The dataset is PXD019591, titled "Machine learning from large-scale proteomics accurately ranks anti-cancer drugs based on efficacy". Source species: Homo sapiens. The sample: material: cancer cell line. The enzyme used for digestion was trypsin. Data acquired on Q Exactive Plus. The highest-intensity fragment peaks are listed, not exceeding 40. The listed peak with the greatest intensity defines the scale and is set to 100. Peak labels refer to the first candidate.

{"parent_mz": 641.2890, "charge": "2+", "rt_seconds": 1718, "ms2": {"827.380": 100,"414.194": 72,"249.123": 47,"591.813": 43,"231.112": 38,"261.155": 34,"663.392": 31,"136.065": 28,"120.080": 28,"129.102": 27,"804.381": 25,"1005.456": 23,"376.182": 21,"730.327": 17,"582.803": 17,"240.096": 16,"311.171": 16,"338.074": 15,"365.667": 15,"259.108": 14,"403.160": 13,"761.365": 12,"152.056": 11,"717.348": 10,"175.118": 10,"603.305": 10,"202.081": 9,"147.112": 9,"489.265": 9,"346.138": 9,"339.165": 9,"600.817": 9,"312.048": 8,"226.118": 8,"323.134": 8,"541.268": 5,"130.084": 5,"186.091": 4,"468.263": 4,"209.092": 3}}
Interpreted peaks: 147.11 (y1 +K); 261.16 (y2 +N); 376.18 (y3 +D); 489.27 (y4 +L); 603.31 (y5 +N); 717.35 (y6 +N); 804.38 (y7 +S); 1005.46 (y9 +SN); 129.10 (y1-H2O); 130.08 (y1-NH3); 259.11 (b2-H2O); 346.14 (b3-H2O); 249.12 (a2); 120.08 (immonium F)
Proposed sequence: EFSNSNNLDNK (prob. 99%)
Modified residues: none
Elemental formula: C52H80N16O22
Calculated mass: 1280.5633 Da
Explained intensity: 34%
Cleavages seen: 8 of 10
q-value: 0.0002